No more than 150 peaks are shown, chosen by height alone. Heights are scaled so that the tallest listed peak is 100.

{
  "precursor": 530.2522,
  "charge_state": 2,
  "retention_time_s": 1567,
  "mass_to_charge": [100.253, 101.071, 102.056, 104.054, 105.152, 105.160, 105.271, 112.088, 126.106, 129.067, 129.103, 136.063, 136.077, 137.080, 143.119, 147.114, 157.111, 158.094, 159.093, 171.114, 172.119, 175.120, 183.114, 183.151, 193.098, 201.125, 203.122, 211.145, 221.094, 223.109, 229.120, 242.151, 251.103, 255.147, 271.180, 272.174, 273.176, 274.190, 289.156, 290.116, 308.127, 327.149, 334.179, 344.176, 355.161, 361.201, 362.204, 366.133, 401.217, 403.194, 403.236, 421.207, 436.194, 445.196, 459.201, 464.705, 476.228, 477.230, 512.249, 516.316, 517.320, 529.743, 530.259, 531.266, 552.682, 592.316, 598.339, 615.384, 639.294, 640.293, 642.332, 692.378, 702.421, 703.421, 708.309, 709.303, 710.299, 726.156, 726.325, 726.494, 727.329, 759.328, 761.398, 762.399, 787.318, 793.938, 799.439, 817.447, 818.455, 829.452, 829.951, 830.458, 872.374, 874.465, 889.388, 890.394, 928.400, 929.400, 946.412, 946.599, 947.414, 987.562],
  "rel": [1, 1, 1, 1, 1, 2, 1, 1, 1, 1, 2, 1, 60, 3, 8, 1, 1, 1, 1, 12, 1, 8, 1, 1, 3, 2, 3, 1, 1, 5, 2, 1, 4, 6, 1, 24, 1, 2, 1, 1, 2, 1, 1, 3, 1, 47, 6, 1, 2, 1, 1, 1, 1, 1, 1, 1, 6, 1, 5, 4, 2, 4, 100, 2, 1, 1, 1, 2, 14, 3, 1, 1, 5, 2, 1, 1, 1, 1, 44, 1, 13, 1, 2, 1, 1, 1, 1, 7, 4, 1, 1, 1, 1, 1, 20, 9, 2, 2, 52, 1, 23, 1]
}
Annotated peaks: 112.088 is immonium R-NH3; 136.077 is immonium Y; 137.080 is immonium Y M+1; 143.119 is a2; 157.111 is y1-H2O; 158.094 is y1-NH3; 159.093 is immonium W; 171.114 is b2; 172.119 is b2 M+1; 175.120 is y1; 193.098 is int. GY-CO; 221.094 is int. GY; 223.109 is int. YS-CO; 251.103 is int. YS; 290.116 is int. GYS-H2O; 308.127 is int. GYS; 334.179 is b3; 344.176 is y2-NH3; 361.201 is y2; 362.204 is y2 M+1; 366.133 is int. SYD; 421.207 is b4; 436.194 is y6-H2O++; 445.196 is y6++; 459.201 is y3-NH3; 464.705 is y7-H2O++; 476.228 is y3; 477.230 is y3 M+1; 639.294 is y4; 640.293 is y4 M+1; 708.309 is y5-H2O; 709.303 is y5-NH3; 726.325 is y5; 727.329 is y5 M+1; 889.388 is y6; 890.394 is y6 M+1; 928.400 is y7-H2O; 929.400 is y7-H2O M+1; 946.412 is y7; 947.414 is y7 M+1
Best match: LGYSYDWR
Match confidence: 99%
Formula: C50H66N12O14; Error: +7.3 ppm; Matched intensity: 63%; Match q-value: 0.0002; Stretches of unproven order: none
Likely co-fragmented peptide: AGLDSVIEVR, charge 2, m/z 529.80; its peaks: 129.067 is b2; 242.151 is b3; 274.190 is y2; 516.316 is y4; 615.384 is y5; 702.421 is y6; 817.447 is y7

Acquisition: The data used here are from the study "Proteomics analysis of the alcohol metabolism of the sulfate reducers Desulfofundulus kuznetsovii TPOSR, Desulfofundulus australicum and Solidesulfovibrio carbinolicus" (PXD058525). Conditions of this sample: material: cells; genotype: wild type; treatment: electron donor: ethanol; dose: 20 mM; medium: sulfate basal medium with cobalt and vitamin B12; time: mid-exponential phase. Digestion: trypsin. Mass spectrometer: Orbitrap Exploris 480. Fragmentation method: HCD.